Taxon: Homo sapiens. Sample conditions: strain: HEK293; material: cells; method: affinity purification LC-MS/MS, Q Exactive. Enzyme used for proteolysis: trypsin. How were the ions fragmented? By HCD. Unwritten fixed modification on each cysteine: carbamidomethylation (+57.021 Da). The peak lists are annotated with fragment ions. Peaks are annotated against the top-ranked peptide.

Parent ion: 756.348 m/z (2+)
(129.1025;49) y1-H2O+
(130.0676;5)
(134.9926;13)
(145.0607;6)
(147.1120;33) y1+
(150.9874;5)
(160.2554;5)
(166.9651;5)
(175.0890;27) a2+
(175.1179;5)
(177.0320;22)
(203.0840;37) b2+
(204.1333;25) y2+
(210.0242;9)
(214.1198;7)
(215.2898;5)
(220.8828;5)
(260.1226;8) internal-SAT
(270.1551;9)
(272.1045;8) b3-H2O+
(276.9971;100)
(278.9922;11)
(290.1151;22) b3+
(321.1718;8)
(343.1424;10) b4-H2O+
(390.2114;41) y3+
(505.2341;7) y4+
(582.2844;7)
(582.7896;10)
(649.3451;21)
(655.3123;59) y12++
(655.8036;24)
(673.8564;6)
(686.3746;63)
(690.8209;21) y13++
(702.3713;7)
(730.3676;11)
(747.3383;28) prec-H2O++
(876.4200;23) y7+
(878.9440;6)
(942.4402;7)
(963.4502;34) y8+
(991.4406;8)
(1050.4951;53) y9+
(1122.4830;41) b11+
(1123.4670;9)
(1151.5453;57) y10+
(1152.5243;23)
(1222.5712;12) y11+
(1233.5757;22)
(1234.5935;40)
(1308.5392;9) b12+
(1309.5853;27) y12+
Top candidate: MASATSSSQRDWGK (almost certain, 99%)
Theoretical neutral mass: 1510.6834 Da
Matched intensity: 57%
From protein: E3 ubiquitin-protein ligase UHRF1 (UHRF1, Q96T88)
Residues: 386-399
Species: Homo sapiens
Neutral mass: 1510.681 Da
Residues whose order the peaks leave open: S8-R10